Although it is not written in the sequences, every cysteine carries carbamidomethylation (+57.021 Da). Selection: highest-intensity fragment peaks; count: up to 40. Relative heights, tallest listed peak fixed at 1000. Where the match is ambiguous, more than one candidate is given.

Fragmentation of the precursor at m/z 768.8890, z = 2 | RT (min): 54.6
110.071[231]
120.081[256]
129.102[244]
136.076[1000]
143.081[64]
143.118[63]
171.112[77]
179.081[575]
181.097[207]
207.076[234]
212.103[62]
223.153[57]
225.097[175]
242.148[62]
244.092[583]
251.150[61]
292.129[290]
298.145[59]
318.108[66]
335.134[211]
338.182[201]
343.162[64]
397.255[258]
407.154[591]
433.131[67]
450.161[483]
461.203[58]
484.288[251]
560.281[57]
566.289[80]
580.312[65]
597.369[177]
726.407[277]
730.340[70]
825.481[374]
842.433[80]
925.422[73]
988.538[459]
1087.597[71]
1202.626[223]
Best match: [Carbamyl]-YQDVYVELSHIK (prob. 99%)
Modified residues: carbamylation on the N-terminus
Monoisotopic mass: 1535.7620 Da
Precursor mass error: +0.9 ppm
Explained intensity: 74%
Protein: TRIO and F-actin-binding protein (TRIOBP, Q9H2D6)
Position in protein: 2321-2332
Taxon: Homo sapiens
Order taken from the database: H10-K12
Assignments:
397.26 → y3
484.29 → y4
597.37 → y5
726.41 → y6
825.48 → y7
988.54 → y8
1087.60 → y9
1202.63 → y10
207.08 → b1
335.13 → b2
450.16 → b3
129.10 → y1-H2O
318.11 → b2-NH3
433.13 → b3-NH3
179.08 → a1
223.15 → int(HI-CO)
225.10 → int(SH)
244.09 → int(QD)
251.15 → int(HI)
338.18 → int(LSH)
343.16 → int(QDV)
110.07 → immonium H
136.08 → immonium Y

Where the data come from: Organism: Homo sapiens. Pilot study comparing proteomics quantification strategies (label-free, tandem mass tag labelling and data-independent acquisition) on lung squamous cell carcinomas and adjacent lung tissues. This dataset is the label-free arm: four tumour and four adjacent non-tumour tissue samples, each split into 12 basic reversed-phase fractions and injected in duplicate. Sample conditions: material: lung tissue; clinical group: adjacent non-tumor lung; method: label-free LC-MS/MS, Q Exactive, basic reversed-phase fractionation; fraction: bRPLC fraction 06. Enzyme used for proteolysis: trypsin. Peptides were fragmented with HCD.